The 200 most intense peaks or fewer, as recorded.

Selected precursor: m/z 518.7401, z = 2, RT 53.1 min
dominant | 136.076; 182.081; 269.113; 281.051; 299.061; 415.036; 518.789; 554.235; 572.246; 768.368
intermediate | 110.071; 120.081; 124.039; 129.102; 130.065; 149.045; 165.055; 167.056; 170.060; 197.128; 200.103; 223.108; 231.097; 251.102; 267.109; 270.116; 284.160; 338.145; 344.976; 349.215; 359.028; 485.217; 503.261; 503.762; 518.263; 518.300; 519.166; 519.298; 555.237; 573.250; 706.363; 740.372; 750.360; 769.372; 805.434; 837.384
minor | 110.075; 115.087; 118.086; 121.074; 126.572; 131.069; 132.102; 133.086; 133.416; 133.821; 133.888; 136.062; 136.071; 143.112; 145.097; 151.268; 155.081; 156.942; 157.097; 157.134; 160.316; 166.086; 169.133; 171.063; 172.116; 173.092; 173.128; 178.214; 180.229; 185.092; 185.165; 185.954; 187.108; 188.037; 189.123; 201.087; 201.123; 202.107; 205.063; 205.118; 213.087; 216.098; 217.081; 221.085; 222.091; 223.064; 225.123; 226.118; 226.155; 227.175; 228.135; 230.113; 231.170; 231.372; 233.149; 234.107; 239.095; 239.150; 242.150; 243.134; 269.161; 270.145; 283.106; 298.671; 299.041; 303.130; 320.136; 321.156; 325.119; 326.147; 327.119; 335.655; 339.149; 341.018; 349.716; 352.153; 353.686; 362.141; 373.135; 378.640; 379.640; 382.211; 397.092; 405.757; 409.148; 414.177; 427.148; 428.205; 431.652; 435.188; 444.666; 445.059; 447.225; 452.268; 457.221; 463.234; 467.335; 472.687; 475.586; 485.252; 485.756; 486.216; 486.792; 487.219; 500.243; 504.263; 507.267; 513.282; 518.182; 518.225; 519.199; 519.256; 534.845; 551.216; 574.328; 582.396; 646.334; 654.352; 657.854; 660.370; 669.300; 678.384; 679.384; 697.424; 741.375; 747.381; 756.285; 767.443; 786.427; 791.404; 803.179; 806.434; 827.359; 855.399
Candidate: HEAFSPVSY 0.99
Mods: none; Chemical formula: C48H65N11O15; Bonds covered: 7 of 8; Taxon: Homo sapiens; Measured neutral mass: 1035.466 Da; Order not shown by the fragments: H1-E2
Ion assignments: H immonium = 110.07, F immonium = 120.08, Y immonium = 136.08, y1 = 182.08, b4-H2O++ = 234.11, y2-H2O = 251.10, b2 = 267.11, y2 = 269.11, y2 M+1 = 270.12, internal-SPV = 284.16, b3-H2O = 320.14, b6-H2O++ = 326.15, b3 = 338.15, b3 M+1 = 339.15, b8++ = 428.21, internal-EAFS = 435.19, y4-H2O = 447.23, a4 = 457.22, b4 = 485.22, b4 M+1 = 486.22, b4 M+2 = 487.22, b5-H2O = 554.24, b5-H2O M+1 = 555.24, b5 = 572.25, b5 M+1 = 573.25, b6 = 669.30, a7 = 740.37, a7 M+1 = 741.38, b7-H2O = 750.36, b7 = 768.37, b7 M+1 = 769.37, b8-H2O = 837.38, b8 = 855.40

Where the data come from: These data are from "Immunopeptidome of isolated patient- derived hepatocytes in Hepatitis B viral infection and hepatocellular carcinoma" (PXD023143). organism=Homo sapiens. Experimental condition: extract: HLA-I bound peptides (immunoprecipitation). No protease was added before measurement. Setup: Orbitrap Fusion Lumos, HCD.